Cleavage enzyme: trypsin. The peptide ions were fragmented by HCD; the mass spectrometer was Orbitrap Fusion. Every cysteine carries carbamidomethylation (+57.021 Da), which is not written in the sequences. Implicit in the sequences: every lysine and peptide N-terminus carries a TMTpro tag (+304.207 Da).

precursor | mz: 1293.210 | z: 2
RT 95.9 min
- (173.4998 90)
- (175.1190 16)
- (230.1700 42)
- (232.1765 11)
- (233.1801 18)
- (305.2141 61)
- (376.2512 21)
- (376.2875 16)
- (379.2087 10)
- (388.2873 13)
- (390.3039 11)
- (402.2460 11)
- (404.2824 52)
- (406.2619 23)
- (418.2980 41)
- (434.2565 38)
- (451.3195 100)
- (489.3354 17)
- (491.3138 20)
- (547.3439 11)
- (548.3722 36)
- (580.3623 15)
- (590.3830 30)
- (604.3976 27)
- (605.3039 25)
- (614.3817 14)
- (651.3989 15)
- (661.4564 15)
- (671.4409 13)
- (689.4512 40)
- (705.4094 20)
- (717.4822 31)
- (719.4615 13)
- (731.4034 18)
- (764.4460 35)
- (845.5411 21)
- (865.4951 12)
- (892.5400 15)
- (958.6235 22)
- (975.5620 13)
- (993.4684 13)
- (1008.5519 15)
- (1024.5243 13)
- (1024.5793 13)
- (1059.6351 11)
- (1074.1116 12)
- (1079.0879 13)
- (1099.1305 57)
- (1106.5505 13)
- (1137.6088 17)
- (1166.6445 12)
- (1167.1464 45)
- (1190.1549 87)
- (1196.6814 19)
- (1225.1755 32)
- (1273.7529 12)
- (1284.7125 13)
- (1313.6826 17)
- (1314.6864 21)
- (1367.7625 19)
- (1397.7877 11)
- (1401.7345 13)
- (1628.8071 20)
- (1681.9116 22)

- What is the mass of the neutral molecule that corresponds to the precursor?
  2584.405 Da. Working: subtract the proton mass 1.00728 from the m/z, then multiply by 2.

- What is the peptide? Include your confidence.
  VSLLQIAENPELQLQPEGFR 0.99

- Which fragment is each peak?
  175.12  y1
305.21  intact tag
376.29  a1
379.21  y3
404.28  b1
491.31  b2
604.40  b3
605.30  y5
717.48  b4
845.54  b5
958.62  b6
1284.71  p-NH3²⁺
1313.68  y11
1314.69  y11 13C

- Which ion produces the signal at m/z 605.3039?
  m/z: 605.3039 | Ion: y5 | Description: the last 5 residues (PEGFR), charge 1+

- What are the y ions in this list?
  y1, y3, y5 and y11.